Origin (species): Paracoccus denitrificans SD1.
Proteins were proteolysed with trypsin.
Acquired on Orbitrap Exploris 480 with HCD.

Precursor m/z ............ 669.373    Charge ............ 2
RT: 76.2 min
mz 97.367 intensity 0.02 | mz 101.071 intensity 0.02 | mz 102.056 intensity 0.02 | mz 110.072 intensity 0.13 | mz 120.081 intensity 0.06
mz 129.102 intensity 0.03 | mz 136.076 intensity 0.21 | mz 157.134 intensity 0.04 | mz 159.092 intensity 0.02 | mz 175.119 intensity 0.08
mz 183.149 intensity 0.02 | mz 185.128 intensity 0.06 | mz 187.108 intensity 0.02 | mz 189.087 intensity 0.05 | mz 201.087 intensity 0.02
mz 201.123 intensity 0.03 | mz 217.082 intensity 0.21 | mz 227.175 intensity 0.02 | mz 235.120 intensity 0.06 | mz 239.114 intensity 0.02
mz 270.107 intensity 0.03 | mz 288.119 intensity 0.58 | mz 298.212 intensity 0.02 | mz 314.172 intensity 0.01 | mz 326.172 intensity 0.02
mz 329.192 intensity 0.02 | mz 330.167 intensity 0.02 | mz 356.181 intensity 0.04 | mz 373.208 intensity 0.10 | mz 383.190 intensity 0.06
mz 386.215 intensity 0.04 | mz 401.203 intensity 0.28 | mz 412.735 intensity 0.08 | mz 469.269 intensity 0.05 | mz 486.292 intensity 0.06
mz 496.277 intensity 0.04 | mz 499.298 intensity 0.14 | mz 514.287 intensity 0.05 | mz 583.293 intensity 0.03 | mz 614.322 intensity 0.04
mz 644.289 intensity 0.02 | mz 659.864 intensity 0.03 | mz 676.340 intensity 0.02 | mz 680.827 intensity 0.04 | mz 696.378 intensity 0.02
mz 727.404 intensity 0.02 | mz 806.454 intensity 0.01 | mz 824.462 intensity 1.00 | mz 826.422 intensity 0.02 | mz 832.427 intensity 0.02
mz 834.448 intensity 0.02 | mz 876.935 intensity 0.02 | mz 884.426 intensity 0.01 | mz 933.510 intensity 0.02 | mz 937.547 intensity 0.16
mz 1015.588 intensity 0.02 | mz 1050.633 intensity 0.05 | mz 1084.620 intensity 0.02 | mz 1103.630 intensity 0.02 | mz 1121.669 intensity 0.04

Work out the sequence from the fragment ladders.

The precursor appears at m/z 669.373 with charge 2+; its neutral mass is 1336.731 Da.

y ladder (C-terminus first), start = water + proton (19.018):
y1 175.119: +156.101 = R
y3 329.192: +154.073 = a gap that may be G + P (this step gives no order)
y4 386.215: +57.023 = G
y5 499.298: +113.083 = L/I
y6 614.322: +115.024 = D
y7 727.404: +113.082 = L/I
y8 824.462: +97.058 = P
y9 937.547: +113.085 = L/I
y10 1050.633: +113.086 = L/I
y11 1121.669: +71.036 = A
Delta mass, final y ion to intact peptide (MH+): 216.07 = a gap that may be D + T, or E + S (this step gives no order)

Beginning at a proton (1.007), read the b ions from the N-terminus:
b2 217.082: +216.075 = a gap that may be C + L/I, or D + T, or E + S (this step gives no order)
b3 288.119: +71.037 = A
b4 401.203: +113.084 = L/I
b5 514.287: +113.084 = L/I

So far the sequence reads [216.075]ALLPLDLG[154.073]R, with masses in place of the unread parts. Each L may be isoleucine.

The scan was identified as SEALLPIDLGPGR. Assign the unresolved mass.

SE accounts for the 216.075 gap (calc. 216.075).
PG accounts for the 154.073 gap (calc. 154.074).
Its calculated mass is 1336.735 Da, and the precursor gives 1336.731.

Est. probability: 0.99
What each peak is:
| m/z | ion |
|---|---|
| 175.119 | y1+ +R |
| 329.192 | y3+ +PG |
| 386.215 | y4+ +G |
| 499.298 | y5+ +L |
| 614.322 | y6+ +D |
| 727.404 | y7+ +I |
| 824.462 | y8+ +P |
| 412.735 | y8++ |
| 937.547 | y9+ +L |
| 1050.633 | y10+ +L |
| 1121.669 | y11+ +A |
| 217.082 | b2+ +SE |
| 288.119 | b3+ +A |
| 401.203 | b4+ +L |
| 514.287 | b5+ +L |
| 806.454 | y8-H2O+ |
| 270.107 | b3-H2O+ |
| 383.190 | b4-H2O+ |
| 496.277 | b5-H2O+ |
| 189.087 | a2+ |
| 373.208 | a4+ |
| 486.292 | a5+ |
| 157.134 | internal AL-CO |
| 185.128 | internal AL |
| 201.087 | internal EA |
| 227.175 | internal LL |
| 298.212 | internal ALL |
| 314.172 | internal EAL |
| 326.172 | internal PID |
| 102.056 | imm(E) |